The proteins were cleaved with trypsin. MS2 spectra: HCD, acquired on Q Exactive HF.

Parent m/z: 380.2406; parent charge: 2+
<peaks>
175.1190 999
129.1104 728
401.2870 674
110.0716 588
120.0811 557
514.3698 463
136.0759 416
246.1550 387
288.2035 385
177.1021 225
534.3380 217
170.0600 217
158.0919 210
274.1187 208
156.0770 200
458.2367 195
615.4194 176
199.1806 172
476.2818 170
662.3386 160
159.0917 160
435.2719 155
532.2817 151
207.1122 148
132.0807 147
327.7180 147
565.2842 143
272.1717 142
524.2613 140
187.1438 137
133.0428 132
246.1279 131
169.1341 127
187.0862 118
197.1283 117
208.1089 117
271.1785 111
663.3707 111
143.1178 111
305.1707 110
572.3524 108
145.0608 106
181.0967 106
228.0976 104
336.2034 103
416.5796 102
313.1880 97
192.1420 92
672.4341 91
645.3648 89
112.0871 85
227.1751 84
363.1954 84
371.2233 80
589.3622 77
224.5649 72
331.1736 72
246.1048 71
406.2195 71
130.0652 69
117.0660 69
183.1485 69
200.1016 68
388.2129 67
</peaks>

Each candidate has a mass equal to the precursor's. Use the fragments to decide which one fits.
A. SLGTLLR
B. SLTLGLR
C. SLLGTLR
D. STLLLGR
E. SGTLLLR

Which one? E, SGTLLLR.

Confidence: high, 99%
Interpreted peaks: 175.12 y1; 401.29 y3; 514.37 y4; 288.20 y2; 158.09 y1-17; 615.42 y5; 327.72 y6-18^2; 271.18 y2-17; 145.06 b2; 228.10 b3-18; 672.43 y6; 112.09 imm R-17; 117.07 a2